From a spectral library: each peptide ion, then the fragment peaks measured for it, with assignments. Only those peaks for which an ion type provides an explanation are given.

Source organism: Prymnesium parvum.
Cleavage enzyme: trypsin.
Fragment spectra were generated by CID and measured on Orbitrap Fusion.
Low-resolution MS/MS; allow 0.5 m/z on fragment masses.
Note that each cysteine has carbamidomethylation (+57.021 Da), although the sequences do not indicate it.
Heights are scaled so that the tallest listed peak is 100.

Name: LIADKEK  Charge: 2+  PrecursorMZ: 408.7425
129.15 8 y1-H2O
147.18 11 y1
199.26 63 a2
227.17 32 b2
276.18 5 y2
352.21 3 y6(2+)
386.23 3 y3-H2O
399.76 8 p-H2O(2+)
404.29 3 y3
519.33 5 y4
572.32 6 y5-H2O
590.35 100 y5
591.33 48 y5 isotope
670.43 4 b6
703.44 4 y6
Estimated confidence: 99%

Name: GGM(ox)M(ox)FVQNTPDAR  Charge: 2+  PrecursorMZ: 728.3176
244.04 12 b3-H2O
246.12 21 y2
441.20 11 y4-NH3
458.22 100 y4
459.32 10 y4 isotope
559.36 30 y5
655.34 34 b6
673.40 43 y6
719.34 85 p-H2O(2+)
783.52 14 b7 or y7-H2O
801.48 48 y7
897.48 15 b8
900.43 20 y8
980.42 18 b9-H2O
981.44 24 b9-NH3
998.28 34 b9
1047.49 11 y9
1210.51 12 b11
Estimated confidence: 99%

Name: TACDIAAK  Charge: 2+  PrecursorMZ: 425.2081
129.13 2 y1-H2O
145.11 21 a2
147.12 3 y1
173.13 32 b2
218.13 3 y2
289.22 4 y3
339.15 8 y6(2+)
374.73 4 y7(2+)
402.33 5 y4
416.21 32 p-H2O(2+)
448.15 2 b4
517.34 12 y5
561.30 4 b5
562.26 2 b5 isotope
632.29 2 b6
677.37 100 y6
678.17 2 y6 isotope
703.33 3 b7
748.37 4 y7
Estimated confidence: 99%

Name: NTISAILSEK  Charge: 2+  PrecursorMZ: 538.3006
188.07 5 a2
216.10 27 b2
301.12 4 a3
311.25 13 b3-H2O
329.18 24 b3
363.15 26 y3
364.19 8 y3 isotope
416.25 7 b4
476.30 7 y4
529.77 100 p-H2O(2+)
589.38 3 y5
600.40 4 b6
660.35 6 y6
696.47 5 b7-NH3
713.51 3 b7
747.57 21 y7
860.58 12 y8
Estimated confidence: 99%